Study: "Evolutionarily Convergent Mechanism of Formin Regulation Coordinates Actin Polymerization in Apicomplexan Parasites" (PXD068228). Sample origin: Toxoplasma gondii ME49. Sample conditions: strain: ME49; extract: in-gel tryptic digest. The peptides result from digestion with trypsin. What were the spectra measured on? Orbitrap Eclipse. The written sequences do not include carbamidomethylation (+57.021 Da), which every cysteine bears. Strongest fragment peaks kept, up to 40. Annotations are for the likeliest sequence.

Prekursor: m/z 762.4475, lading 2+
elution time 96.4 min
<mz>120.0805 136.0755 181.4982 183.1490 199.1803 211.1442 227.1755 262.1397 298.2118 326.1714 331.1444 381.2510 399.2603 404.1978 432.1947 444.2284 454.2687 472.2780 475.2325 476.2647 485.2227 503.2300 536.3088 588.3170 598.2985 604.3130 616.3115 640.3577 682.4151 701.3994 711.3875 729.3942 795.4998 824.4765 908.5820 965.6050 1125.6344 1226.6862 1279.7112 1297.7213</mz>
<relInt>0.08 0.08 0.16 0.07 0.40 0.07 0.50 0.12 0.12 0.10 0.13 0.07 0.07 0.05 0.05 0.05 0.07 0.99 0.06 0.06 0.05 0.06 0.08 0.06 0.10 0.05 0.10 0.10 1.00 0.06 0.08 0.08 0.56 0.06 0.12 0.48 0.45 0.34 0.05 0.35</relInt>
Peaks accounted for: y2 +DK 262.1397; y4 +PL 472.2780; y6 +PL 682.4151; y7 +L 795.4998; y8 +I 908.5820; y9 +G 965.6050; y10 +C 1125.6344; y11 +T 1226.6862; y12 +A 1297.7213; b2 +LL 227.1755; b3 +A 298.2118; b4 +T 399.2603; b6 +CG 616.3115; b7 +I 729.3942; y4-H2O 454.2687; y12-H2O 1279.7112; y12-H2O²⁺ 640.3577; b4-H2O 381.2510; b6-H2O 598.2985; b7-H2O 711.3875; b8-H2O 824.4765; a2 199.1803; a6 588.3170; a7 701.3994; int(LP-CO) 183.1490; int(LP) 211.1442; int(PLD) 326.1714; int(CGI) 331.1444; int(TCGI) 432.1947; int(CGIL) 444.2284; int(PLPLD) 536.3088
Sequence: LLATCGILPLPLDK, 0.99
PTMs: only the fixed ones
Elemental formula: C70H122N16O19S
Calculated monoisotopic mass: 1522.8793 Da
Precursor error: +0.8 ppm
Explained intensity: 92%
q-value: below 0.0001
Taxon: Toxoplasma gondii
Observed mass: 1522.880 Da